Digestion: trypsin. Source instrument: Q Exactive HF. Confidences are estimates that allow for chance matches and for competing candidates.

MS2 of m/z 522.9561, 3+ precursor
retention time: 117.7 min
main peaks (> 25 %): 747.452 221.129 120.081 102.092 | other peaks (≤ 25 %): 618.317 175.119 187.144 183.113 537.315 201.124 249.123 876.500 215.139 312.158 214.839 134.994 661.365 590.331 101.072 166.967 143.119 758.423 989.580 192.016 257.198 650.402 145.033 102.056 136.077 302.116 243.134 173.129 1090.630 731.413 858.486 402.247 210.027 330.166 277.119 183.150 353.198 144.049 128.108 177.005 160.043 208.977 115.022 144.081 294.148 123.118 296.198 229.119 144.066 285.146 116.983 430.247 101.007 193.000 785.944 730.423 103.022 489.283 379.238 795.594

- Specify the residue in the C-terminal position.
  It is arginine (R).

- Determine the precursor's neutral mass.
  1565.846 Da, found by subtracting 1.00728 from the m/z and multiplying the difference by 3.

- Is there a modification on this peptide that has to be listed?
  No, nothing to report.

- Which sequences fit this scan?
  TFEVTLEPLSFKR
Confidence in the match: very high, 99%
Also possible: n/a

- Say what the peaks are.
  {"747.452": "y6", "221.129": "a2", "120.081": "immonium F", "175.119": "y1", "187.144": "int(TL-CO)", "183.113": "int(VT-H2O)", "537.315": "y4", "201.124": "int(VT)", "249.123": "b2", "876.500": "y7", "215.139": "int(TL)", "312.158": "int(EVT-H2O)", "989.580": "y8", "650.402": "y5", "102.056": "immonium E", "243.134": "int(LE)", "173.129": "int(VT-CO)", "1090.630": "y9", "858.486": "y7-H2O", "330.166": "int(EVT)", "277.119": "int(FE)", "229.119": "int(EV)", "730.423": "y6-NH3"}

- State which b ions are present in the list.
  b2.

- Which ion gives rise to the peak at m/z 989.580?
  The ion observed at m/z 989.580 is y8. It represents the last 8 residues (LEPLSFKR), charge 1+.